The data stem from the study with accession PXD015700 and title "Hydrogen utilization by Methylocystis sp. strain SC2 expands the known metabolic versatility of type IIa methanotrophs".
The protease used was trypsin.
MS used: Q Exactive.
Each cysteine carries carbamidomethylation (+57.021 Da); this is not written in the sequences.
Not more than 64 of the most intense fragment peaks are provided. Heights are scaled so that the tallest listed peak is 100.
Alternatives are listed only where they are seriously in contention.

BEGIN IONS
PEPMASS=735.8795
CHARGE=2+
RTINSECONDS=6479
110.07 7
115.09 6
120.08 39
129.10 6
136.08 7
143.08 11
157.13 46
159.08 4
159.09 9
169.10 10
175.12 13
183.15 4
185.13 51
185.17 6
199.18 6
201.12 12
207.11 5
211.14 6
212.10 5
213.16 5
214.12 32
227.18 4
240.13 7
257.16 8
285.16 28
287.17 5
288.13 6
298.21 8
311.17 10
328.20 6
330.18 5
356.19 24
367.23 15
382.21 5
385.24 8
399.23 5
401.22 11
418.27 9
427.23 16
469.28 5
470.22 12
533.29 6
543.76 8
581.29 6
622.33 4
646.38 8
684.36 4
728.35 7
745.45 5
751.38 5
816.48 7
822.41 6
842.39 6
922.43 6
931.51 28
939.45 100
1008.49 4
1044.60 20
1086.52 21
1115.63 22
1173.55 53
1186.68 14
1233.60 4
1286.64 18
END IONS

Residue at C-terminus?
It is arginine (R).

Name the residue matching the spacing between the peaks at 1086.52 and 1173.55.
The spacing of 87.03 matches serine (S), whose residue mass is 87.03.

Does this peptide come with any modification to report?
No.

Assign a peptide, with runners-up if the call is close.
AIISFPNFGYWR
Assignment confidence: 99%
Competing matches: none

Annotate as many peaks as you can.
120.08 imm. F
136.08 imm. Y
157.13 a2
159.09 imm. W
175.12 y1
185.13 b2
199.18 II-28 internal
201.12 IS internal
212.10 PN internal
227.18 II internal
298.21 b3
367.23 b4-18
385.24 b4
470.22 y7^2
543.76 y8^2
728.35 y5
842.39 y6
922.43 y7-17
939.45 y7
1086.52 y8
1173.55 y9
1286.64 y10
Likely co-fragmented peptide: AAAAAAIDAVIDGITK (2+), giving b2 143.08, b3 214.12, b4 285.16, b5 356.19, y4 418.27, b6 427.23, y5 533.29, y7 745.45, y9 931.51, y10 1044.60, y11 1115.63